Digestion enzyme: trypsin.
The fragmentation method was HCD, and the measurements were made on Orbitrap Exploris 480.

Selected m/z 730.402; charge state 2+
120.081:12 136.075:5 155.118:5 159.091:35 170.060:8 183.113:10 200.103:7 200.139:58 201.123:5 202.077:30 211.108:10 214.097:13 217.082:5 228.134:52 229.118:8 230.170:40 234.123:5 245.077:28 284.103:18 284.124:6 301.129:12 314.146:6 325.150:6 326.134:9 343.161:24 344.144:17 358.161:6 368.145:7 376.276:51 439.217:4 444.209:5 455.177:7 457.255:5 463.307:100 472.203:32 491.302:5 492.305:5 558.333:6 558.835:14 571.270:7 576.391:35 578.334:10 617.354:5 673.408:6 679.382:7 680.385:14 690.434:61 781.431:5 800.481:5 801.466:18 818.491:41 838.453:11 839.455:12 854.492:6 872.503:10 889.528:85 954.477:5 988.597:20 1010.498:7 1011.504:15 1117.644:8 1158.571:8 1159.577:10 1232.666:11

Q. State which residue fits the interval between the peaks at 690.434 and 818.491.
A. Spacing 128.057 -> glutamine (Q), residue mass 128.059.

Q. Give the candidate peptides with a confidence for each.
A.
1) NLDEVAQNISK[+229.1629] (confidence 0.99)

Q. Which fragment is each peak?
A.
463.31,y2
889.53,y6
690.43,y4
200.14,a2
228.13,b2
376.28,y1
818.49,y5
230.17,intact tag
576.39,y3
472.20,b4
245.08,internal DE
343.16,b3
988.60,y7
801.47,y5-NH3
344.14,internal DEV
1232.67,y9
183.11,internal IS-H2O
872.50,y6-NH3
211.11,b2-NH3
326.13,b3-NH3
1117.64,y8
229.12,internal LD
200.10,internal AQ
455.18,b4-NH3
571.27,b5
314.15,internal AQN
673.41,y4-NH3
358.16,internal LDE
325.15,b3-H2O
444.21,a4
800.48,y5-H2O
217.08,internal DE-CO
201.12,internal IS